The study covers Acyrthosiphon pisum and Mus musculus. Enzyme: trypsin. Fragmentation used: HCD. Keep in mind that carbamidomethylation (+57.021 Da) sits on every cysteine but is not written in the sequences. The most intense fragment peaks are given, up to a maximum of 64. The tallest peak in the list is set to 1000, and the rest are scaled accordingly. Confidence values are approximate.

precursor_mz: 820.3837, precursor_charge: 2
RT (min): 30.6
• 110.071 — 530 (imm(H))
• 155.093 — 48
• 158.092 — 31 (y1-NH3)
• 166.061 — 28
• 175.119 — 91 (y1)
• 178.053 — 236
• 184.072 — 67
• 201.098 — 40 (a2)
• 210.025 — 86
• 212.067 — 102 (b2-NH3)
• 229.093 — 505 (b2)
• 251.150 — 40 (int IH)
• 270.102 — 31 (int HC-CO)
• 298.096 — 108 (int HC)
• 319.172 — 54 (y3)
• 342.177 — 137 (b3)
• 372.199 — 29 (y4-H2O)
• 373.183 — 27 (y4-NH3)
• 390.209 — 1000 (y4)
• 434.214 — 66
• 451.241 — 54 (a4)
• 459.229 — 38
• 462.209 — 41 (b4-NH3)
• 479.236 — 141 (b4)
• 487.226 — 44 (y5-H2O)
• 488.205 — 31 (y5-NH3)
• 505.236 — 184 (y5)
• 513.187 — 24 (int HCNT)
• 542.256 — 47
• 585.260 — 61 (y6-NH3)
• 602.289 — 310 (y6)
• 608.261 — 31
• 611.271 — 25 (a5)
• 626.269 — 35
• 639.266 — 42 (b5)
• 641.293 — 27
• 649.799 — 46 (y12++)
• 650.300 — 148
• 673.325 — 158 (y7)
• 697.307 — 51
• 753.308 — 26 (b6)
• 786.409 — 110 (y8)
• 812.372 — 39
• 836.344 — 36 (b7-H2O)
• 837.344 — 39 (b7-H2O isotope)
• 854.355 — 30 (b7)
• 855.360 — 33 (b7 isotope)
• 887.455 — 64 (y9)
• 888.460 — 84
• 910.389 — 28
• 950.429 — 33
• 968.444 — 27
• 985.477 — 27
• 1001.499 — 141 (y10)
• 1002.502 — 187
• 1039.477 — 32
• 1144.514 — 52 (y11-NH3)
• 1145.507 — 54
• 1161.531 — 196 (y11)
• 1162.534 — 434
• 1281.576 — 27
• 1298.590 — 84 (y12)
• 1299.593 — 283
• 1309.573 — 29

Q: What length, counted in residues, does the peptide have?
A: The peptide has 15 residues.

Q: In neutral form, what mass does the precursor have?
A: Multiplying (m/z − 1.00728) by 2 gives a neutral mass of 1638.753 Da.

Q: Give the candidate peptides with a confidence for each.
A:
1) NNIHCNTIAPN(+0.98)AGSR (prob. 99%)

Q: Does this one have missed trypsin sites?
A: None were missed.

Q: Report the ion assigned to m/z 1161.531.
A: Ion y11 is the peak at m/z 1161.531: the last 11 residues (CNTIAPNAGSR), charge 1+.

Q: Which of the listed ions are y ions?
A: y1, y3, y4, y5, y6, y7, y8, y9, y10, y11 and y12.